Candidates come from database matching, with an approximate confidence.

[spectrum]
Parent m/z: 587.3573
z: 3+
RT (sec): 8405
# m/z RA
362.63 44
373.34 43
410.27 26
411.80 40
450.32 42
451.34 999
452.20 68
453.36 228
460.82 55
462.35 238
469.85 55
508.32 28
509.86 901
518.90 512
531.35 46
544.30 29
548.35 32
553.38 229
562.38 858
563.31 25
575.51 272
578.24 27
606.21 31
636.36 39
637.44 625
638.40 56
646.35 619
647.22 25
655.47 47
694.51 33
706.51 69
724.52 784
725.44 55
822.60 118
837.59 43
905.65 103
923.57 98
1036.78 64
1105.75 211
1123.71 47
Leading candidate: (tmtpro)-LIYQTLSWK(tmtpro)
Conf.: secure, 99%
Modified residues: a TMTpro tag on the N-terminus and a TMTpro tag on K9
Elemental formula: C72[13C]14H136N14[15N]4O20
Theoretical neutral mass: 1759.0529 Da
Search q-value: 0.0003
Measured neutral mass: 1759.050 Da
Order not fixed by the main ion series: L1-I2
Peaks accounted for: 410.27 is y4-H2O^2; 411.80 is b4^2; 451.34 is y1; 452.20 is y1+i; 453.36 is b5-H2O^2; 460.82 is y5-H2O^2; 462.35 is b5^2; 469.85 is y5^2; 509.86 is b6-H2O^2; 518.90 is b6^2; 531.35 is b2; 553.38 is b7-H2O^2; 562.38 is b7^2; 637.44 is y2; 638.40 is y2+i; 646.35 is b8-H2O^2; 655.47 is b8^2; 694.51 is b3; 706.51 is y3-H2O; 724.52 is y3; 725.44 is y3+i; 822.60 is b4; 837.59 is y4; 905.65 is b5-H2O; 923.57 is b5; 1036.78 is b6; 1105.75 is b7-H2O; 1123.71 is b7

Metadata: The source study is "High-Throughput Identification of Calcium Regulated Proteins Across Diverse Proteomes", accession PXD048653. Source species: Homo sapiens. HEK293T lysate mixed with EGTA, CaCl2, MgCl2 or both, heated 42-62 °C, soluble fraction collected; reduced, alkylated, SP3 cleanup, LysC/trypsin digestion, TMTpro labelling, fractionation; Orbitrap Eclipse LC-MS/MS. Sample details: strain: HEK293T; material: cell lysate, soluble fraction after heating; treatment: thermal gradient 42-62 °C (PISA); fraction: 2. For digestion, trypsin was used. Setup: Orbitrap Eclipse, CID. Fragment masses are of low resolution, good to about 0.5 m/z.